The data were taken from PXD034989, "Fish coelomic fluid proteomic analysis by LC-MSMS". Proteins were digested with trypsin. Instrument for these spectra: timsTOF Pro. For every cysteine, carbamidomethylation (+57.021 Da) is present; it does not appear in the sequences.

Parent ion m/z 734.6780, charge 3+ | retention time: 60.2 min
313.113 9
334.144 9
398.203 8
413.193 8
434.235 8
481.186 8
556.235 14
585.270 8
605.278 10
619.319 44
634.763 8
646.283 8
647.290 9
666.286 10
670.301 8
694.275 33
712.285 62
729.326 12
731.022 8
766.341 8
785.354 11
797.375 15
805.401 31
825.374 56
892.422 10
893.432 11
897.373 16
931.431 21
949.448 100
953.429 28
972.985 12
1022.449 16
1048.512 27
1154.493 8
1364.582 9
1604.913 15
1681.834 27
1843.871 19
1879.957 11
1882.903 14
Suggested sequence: GSEHDSVIQSNVGSWGQWTK
Confidence: 0.90
Elemental formula: C95H140N28O33 | Calculated mass: 2201.0138 Da | Mass error: -0.7 ppm | Bond coverage: 9 of 19 | Precursor neutral mass: 2201.012 Da | Order taken from the database: G1-V7, S10-N11, G16-Q17, W18-K20
Peak assignments: 434.235 -> y3, 619.319 -> y5, 805.401 -> y6, 892.422 -> y7, 949.448 -> y8, 1048.512 -> y9, 712.285 -> b7, 825.374 -> b8, 413.193 -> b8++, 953.429 -> b9, 1154.493 -> b11, 931.431 -> y8-H2O, 694.275 -> b7-H2O, 1022.449 -> b10-H2O, 647.290 -> b13-NH3++, 797.375 -> a8, 893.432 -> y7 M+1